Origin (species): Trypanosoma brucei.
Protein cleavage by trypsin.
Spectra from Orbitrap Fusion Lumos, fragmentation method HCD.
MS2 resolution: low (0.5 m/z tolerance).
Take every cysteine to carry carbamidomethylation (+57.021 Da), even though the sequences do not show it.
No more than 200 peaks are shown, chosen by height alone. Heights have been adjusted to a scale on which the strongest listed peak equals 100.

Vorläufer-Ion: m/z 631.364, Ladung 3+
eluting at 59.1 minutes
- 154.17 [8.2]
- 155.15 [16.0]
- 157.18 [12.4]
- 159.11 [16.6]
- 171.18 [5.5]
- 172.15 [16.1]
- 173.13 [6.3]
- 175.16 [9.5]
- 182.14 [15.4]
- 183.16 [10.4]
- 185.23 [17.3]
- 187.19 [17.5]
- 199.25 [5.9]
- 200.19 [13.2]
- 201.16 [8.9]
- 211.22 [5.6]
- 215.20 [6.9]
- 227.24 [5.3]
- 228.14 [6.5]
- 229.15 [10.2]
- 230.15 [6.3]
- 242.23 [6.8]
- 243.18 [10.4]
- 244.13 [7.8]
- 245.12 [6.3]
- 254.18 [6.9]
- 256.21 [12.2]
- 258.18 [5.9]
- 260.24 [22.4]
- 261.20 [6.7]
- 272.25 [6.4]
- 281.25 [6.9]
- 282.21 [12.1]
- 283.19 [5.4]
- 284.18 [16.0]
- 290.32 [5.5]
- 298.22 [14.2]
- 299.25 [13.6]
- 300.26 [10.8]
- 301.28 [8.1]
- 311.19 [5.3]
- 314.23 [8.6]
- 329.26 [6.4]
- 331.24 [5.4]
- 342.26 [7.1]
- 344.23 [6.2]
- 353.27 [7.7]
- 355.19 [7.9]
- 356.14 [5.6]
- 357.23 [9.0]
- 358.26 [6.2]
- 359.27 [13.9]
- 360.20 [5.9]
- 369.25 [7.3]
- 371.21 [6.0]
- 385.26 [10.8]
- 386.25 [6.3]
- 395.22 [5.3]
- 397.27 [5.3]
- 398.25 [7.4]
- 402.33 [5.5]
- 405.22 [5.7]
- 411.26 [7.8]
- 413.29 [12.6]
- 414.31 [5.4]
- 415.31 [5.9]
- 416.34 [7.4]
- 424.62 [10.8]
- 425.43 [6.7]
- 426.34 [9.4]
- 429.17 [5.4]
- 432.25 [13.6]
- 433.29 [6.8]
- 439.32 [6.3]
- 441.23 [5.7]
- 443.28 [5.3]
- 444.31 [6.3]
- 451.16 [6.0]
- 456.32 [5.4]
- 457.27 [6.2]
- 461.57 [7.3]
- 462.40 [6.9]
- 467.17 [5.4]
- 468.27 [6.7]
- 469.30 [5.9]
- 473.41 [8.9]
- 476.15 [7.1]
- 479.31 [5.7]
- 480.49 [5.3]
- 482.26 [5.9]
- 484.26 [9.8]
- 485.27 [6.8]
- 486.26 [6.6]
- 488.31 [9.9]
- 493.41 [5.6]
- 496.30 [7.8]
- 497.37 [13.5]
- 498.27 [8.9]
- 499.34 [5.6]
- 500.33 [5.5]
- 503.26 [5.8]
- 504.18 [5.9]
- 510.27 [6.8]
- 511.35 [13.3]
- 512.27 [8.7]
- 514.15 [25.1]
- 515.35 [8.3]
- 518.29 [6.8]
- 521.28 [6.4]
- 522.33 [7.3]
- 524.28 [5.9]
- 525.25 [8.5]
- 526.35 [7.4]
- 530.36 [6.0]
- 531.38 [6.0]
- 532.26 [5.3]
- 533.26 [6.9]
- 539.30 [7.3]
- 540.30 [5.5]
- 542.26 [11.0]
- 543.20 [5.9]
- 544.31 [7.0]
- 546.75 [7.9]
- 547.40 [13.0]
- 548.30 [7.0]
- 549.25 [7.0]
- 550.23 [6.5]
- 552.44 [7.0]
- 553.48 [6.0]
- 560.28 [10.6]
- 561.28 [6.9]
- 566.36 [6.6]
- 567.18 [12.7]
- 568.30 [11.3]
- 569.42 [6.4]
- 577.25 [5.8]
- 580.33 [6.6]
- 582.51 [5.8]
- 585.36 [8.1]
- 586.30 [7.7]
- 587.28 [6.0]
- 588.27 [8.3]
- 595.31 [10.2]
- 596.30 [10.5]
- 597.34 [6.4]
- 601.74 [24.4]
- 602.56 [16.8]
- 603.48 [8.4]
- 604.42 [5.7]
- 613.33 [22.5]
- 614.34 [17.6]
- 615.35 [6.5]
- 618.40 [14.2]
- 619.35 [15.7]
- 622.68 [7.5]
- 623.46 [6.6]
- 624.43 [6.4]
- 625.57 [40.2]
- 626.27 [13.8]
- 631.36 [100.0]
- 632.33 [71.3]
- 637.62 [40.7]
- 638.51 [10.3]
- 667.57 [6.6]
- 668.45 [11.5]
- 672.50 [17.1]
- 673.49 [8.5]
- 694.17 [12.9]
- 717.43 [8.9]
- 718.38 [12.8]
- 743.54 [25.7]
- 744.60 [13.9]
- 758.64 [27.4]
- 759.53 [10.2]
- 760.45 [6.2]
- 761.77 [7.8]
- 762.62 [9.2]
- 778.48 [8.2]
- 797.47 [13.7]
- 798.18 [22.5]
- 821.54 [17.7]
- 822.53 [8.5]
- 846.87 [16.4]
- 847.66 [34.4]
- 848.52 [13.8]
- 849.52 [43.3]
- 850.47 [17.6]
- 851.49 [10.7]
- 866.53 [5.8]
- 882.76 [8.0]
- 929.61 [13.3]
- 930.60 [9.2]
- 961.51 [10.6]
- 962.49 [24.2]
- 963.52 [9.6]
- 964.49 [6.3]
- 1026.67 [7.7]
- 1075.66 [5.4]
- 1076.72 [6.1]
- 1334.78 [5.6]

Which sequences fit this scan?
#1 QAVAARPTAPWAALEVLK (99%)

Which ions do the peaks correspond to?
625.57 (precursor-H2O+++), 743.54 (y7), 514.15 (y9++), 260.24 (y2), 672.50 (y6), 159.11 (imm. W), 846.87 (y16++), 172.15 (a2), 359.27 (y3), 744.60 (y7 iso1), 797.47 (y15++), 929.61 (y8), 200.19 (b2), 488.31 (y4), 930.60 (y8 iso1), 673.49 (y6 iso1), 882.76 (y17++), 1026.67 (y9), 866.53 (b9), 441.23 (b5)

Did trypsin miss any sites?
No missed cleavages.

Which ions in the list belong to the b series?
b2, b5 and b9.

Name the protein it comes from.
EngB-type G domain-containing protein (Tb07.22O10.800, Q57XL1), residues 785 to 802.